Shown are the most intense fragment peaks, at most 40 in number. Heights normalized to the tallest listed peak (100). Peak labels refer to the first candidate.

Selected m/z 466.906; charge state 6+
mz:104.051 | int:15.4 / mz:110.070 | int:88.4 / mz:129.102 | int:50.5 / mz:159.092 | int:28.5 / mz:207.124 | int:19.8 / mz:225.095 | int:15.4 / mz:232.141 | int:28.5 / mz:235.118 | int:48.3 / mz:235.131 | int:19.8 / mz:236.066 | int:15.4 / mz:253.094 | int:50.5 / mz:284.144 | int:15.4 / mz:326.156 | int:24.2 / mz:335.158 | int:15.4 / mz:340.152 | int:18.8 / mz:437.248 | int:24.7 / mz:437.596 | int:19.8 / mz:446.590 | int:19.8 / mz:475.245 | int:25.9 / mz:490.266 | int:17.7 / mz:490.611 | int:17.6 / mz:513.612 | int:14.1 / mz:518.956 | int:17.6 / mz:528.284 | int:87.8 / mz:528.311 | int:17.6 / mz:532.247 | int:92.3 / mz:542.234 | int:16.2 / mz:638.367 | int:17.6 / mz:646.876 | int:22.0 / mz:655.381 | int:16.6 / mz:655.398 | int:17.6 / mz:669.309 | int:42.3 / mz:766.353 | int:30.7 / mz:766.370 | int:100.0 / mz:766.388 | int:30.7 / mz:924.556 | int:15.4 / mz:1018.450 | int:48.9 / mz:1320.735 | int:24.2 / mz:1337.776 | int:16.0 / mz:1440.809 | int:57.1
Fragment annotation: 104.051 (immonium M) | 110.070 (immonium H) | 159.092 (immonium W) | 207.124 (int(HP-28)) | 232.141 (y2) | 235.118 (int(HP)) | 253.094 (int(DH)) | 326.156 (b2-17) | 335.158 (y7(2+)) | 340.152 (y10(3+)) | 446.590 (b12(3+)) | 490.266 (b13(3+)) | 528.284 (b14(3+)) | 532.247 (y6) | 655.381 (b5) | 669.309 (y7) | 766.353 (y8) | 1018.450 (y10) | 1320.735 (b12-17) | 1337.776 (b12)
Hits:
1) WRGVRPTVRGTAMNPVDHPHGGGEGR 0.90
Mods: none; Intensity explained: 58%; Backbone bonds with an ion: 9 of 25; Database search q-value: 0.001; From protein: Large ribosomal subunit protein uL2 (rplB, P60424); Location: 213-238; Protein's organism: Escherichia coli; Measured neutral mass: 2795.392 Da; Residues the ladder does not order: W1-R5, P6-A12, P15-V16, D17-H18, G21-E24, G25-R26

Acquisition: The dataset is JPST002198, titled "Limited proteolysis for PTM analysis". Cleaved with trypsin. Instrument for these spectra: TripleTOF 5600.